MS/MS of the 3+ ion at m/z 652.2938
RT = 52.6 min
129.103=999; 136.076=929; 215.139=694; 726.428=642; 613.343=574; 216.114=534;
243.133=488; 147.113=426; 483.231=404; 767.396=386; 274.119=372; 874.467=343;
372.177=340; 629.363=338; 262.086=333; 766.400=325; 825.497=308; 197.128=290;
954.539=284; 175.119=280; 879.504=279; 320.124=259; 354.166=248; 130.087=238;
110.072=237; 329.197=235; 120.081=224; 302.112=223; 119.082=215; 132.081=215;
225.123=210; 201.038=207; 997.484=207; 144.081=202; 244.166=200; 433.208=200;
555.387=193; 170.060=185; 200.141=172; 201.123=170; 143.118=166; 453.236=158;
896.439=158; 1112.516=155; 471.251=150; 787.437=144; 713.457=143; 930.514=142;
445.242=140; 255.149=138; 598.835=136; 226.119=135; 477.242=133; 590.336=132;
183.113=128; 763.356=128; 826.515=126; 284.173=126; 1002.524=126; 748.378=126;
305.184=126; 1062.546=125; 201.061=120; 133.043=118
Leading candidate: (+57.02)-WLEDNQDTEAEEYKK (30%)
Marked peaks:
ion	m/z
y1-H2O	129.103
y1-NH3	130.087
imm Y	136.076
y1	147.113
a1	216.114
a2	329.197
y6	767.396
y7	896.439
y8	997.484
y9	1112.516

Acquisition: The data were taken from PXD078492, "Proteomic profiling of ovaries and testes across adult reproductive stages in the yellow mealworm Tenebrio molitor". Sample organism: Tenebrio molitor. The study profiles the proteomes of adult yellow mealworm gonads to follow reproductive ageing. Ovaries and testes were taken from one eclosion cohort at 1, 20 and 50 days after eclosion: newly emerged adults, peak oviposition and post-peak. Recorded for this sample: material: ovary; time: 1 days post-eclosion. Digestion protease: trypsin. The mass spectrometer used was Q Exactive HF, with HCD as the fragmentation method.